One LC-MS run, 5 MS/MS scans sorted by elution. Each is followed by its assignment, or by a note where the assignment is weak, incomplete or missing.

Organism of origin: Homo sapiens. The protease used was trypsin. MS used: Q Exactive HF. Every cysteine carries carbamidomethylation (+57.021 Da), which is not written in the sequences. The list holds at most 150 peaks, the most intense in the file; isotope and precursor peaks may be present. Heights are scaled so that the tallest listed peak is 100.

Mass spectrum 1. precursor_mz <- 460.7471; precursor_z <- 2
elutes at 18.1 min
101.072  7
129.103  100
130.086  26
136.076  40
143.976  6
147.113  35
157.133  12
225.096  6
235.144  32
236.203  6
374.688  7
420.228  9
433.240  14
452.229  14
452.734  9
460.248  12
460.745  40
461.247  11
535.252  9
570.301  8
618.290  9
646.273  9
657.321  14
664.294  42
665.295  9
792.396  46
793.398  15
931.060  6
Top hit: KKEDCLK (99%)
Mods: only the fixed ones; Share of listed intensity explained: 66%; Bond coverage: 5 of 6; Source protein: Protein FAM98B (FAM98B, Q52LJ0); Taxon: Homo sapiens
Marked peaks: y1-H2O = 129.103, y1-NH3 = 130.086, y1 = 147.113, y3 = 420.228, precursor-NH3²⁺ = 452.229, precursor-NH3²⁺ 13C = 452.734, precursor²⁺ = 460.745, precursor²⁺ 13C = 461.247, y4 = 535.252, y5 = 664.294, y5 13C = 665.295, y6 = 792.396, y6 13C = 793.398

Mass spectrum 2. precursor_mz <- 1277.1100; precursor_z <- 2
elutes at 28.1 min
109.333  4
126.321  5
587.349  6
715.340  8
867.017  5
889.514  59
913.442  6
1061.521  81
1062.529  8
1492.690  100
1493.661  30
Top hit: TGPSAGLWGPHRQM(+15.99)DSSKPM(+15.99)GAPR (60%)
Marked peaks: b11 = 1061.521, b11 13C = 1062.529, b14 = 1492.690

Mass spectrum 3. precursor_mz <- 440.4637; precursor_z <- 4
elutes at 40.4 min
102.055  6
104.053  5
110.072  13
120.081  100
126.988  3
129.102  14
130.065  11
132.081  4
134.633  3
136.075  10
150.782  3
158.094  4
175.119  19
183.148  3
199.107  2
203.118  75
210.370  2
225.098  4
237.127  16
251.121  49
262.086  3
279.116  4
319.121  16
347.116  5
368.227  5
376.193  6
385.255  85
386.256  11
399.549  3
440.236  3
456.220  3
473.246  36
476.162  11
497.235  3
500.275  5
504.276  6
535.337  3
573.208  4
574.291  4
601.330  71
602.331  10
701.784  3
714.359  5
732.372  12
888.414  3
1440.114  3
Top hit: CWEPLKSHFTPNSR (99%)
Mods: only the fixed ones; Share of listed intensity explained: 36%; Bond coverage: 7 of 13; Source protein: Homogentisate 1,2-dioxygenase (HGD, Q93099); Taxon: Homo sapiens
Marked peaks: imm E = 102.055, imm H = 110.072, imm F = 120.081, y1-NH3 = 158.094, y1 = 175.119, y4²⁺ = 237.127, a2 = 319.121, b2 = 347.116, y3 = 376.193, y4-NH3 = 456.220, y4 = 473.246, b3 = 476.162, b4 = 573.208, y5 = 574.291

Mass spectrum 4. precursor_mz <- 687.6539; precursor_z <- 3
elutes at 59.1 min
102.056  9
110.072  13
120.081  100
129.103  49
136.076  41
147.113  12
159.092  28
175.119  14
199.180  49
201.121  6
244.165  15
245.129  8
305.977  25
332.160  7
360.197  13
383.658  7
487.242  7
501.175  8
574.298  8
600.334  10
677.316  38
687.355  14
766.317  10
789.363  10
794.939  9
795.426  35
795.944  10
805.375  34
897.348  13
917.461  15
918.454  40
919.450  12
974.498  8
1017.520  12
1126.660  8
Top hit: M(+15.99)KIDDM(+15.99)MFVLQGQWMR (70%); or MKIDDM(+15.99)M(+15.99)FVLQGQWMR (10%); or M(+15.99)KIDDMM(+15.99)FVLQGQWMR (10%)
Too few site-determining ions to place the modification firmly.
Source protein: Cytochrome b-c1 complex subunit 1, mitochondrial (UQCRC1, P31930); Taxon: Homo sapiens
Marked peaks (first sequence): imm F = 120.081, imm W = 159.092, y1 = 175.119, b6²⁺ = 383.658, y5 = 677.316, b6 = 766.317, y6 = 805.375, b7 = 897.348, y7 = 918.454, y7 13C = 919.450, y8 = 1017.520

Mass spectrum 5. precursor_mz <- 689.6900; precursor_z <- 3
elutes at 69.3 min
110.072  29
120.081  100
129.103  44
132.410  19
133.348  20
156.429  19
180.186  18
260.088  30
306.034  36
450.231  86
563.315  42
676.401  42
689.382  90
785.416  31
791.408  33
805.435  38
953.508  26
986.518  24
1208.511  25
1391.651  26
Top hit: SGDLLMRDNLFEIITSSR (90%)
Mods: none; Share of listed intensity explained: 51%; Bond coverage: 6 of 17; Source protein: Pleckstrin homology domain-containing family A member 2 (PLEKHA2, Q9HB19); Taxon: Homo sapiens
Marked peaks: imm F = 120.081, b3 = 260.088, y4 = 450.231, y5 = 563.315, y6 = 676.401, y13²⁺ = 791.408, y7 = 805.435, b12 = 1391.651